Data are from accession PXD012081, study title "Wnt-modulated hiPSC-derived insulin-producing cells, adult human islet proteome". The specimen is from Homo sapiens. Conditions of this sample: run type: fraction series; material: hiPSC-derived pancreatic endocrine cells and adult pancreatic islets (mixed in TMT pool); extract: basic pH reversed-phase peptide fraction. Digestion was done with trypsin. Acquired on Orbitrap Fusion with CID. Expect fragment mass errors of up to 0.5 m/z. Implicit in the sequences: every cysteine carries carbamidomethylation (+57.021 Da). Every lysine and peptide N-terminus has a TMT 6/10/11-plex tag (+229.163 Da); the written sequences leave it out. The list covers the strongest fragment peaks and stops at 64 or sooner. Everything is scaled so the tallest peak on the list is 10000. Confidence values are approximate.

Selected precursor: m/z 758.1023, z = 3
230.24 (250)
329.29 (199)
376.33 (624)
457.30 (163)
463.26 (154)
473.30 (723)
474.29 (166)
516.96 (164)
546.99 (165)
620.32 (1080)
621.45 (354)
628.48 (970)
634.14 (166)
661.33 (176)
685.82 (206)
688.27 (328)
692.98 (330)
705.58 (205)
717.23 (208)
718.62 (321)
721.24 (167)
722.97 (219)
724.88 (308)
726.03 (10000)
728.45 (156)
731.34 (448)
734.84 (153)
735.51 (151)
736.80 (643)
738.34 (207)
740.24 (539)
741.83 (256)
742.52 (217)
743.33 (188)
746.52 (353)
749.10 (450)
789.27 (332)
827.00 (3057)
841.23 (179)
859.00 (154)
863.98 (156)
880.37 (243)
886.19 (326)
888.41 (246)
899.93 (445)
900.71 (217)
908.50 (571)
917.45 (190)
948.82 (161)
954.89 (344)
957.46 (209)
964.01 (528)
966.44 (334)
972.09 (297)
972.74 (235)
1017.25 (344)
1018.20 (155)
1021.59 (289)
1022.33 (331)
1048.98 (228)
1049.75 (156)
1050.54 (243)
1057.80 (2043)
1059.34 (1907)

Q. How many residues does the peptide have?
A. A total of 13 residues.

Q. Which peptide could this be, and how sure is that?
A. VQGFQVEYKDFPK (confidence 0.99)

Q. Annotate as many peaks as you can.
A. y1+ 376.33 | y2+ 473.30 | y2+ isotope 474.29 | y3+ 620.32 | y3+ isotope 621.45 | y6++ 628.48 | y7++ 692.98 | y8++ 742.52 | b5+ 789.27 | b10++ 827.00 | b6+ 888.41 | y11++ 908.50 | y12++ 972.74

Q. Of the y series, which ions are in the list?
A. y1, y2, y3, y6, y7, y8, y11 and y12.

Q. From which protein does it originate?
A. Double-stranded RNA-binding protein Staufen homolog 1 (STAU1, O95793), residues 499 to 511.

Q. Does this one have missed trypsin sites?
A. 1 missed: after K9.